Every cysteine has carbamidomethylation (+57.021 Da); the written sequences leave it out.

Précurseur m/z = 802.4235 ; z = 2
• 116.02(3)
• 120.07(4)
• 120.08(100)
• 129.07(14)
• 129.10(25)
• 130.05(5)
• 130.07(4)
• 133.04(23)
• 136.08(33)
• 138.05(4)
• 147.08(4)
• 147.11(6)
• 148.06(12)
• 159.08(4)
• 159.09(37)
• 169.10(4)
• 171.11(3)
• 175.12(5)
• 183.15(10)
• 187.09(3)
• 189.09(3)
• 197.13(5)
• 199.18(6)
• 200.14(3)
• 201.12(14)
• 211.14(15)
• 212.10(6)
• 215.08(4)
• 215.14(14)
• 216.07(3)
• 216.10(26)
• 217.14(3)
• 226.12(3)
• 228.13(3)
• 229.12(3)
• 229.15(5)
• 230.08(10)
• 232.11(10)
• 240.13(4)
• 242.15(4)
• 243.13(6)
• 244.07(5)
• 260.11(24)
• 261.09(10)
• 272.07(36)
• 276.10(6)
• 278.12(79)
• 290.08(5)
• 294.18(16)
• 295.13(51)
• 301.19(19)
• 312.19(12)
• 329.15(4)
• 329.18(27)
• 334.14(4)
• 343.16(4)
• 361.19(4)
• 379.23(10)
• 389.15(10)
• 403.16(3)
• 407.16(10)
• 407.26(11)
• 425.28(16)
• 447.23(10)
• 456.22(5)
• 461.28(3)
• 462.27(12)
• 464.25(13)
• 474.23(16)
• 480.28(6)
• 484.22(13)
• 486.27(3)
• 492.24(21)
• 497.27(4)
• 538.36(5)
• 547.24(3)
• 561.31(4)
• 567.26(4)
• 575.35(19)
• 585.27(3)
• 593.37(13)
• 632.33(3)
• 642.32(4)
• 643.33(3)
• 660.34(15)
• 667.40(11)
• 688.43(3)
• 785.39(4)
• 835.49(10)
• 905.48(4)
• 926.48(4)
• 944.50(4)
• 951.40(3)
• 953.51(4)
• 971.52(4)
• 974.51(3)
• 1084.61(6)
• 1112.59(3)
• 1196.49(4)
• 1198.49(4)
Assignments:
y2 +CV	278.12
y3 +E	407.16
y8	944.50
y10 +PA	1112.59
b2 +TG	159.08
b3 +G	216.10
b4 +L	329.18
b5 +Y	492.24
b7 +PA	660.34
b10 +PLT	971.52
b11 +I	1084.61
y2-H2O	260.11
y3-H2O	389.15
y8-H2O	926.48
b5-H2O	474.23
b7-H2O	642.32
b10-H2O	953.51
a4	301.19
a5	464.25
int(GGL)	228.13
int(PLT-H2O)	294.18
int(PLT)	312.19
int(PAPL)	379.23
int(IEC)	403.16
int(PLTI)	425.28
int(PAPLT)	480.28
int(PLTII)	538.36
int(PAPLTI)	593.37
int(PLTIIE)	667.40
Imm-C(cam)	133.04
Imm-Y	136.08
Candidate: TGGLYPAPLTIIECV 99%
Modifications: only the fixed ones
Elemental formula: C73H118N16O22S
Monoisotopic mass: 1602.8327 Da
Bond coverage: 9 of 14
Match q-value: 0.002
Taxon: Nematostella vectensis
Specificity: one end was not made by the enzyme
Residues the ladder does not order: T1-G2, P6-A7, P8-T10, C14-V15

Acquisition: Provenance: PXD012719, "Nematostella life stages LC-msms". The analysed material came from Nematostella vectensis. Proteolysis: trypsin. What were the spectra measured on? Q Exactive. Multiply charged fragments may be listed at their singly charged m/z, since the data were charge-deconvoluted.